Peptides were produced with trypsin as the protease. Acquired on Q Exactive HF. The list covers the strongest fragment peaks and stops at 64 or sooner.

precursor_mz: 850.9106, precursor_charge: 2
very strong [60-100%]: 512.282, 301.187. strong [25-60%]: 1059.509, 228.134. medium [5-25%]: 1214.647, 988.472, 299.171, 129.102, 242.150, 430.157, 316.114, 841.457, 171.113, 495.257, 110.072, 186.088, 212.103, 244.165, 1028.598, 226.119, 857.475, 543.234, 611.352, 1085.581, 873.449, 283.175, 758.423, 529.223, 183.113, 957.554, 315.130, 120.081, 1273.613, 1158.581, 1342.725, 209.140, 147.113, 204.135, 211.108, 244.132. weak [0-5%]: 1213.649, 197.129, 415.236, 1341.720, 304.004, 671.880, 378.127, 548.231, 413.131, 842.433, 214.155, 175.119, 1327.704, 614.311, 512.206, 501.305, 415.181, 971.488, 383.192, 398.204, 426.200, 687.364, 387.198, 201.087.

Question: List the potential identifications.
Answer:
  INAEDVAN(+0.98)DFVPNPGK (confidence 0.99)

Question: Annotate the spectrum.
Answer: 120.081 (immonium F), 129.102 (y1-H2O), 147.113 (y1), 171.113 (int(VA)), 186.088 (int(NA)), 197.129 (int(VP)), 201.087 (int(AE)), 204.135 (y2), 211.108 (b2-NH3), 212.103 (int(PN)), 228.134 (b2), 283.175 (y3-H2O), 299.171 (b3), 301.187 (y3), 315.130 (int(NAE)), 316.114 (int(AED)), 378.127 (int(N(+0.98)DF)), 398.204 (y4-NH3), 415.181 (int(AEDV)), 430.157 (int(NAED)), 495.257 (y5-NH3), 512.282 (y5), 611.352 (y6), 758.423 (y7), 873.449 (y8), 988.472 (y9), 1059.509 (y10), 1158.581 (y11), 1273.613 (y12)

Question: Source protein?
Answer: Biotin carboxylase (HCBAA847_1014, A0AAI8MIS0), residues 339 to 354; the same sequence is also encoded elsewhere (other genes: 1).

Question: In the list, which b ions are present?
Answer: b2 and b3.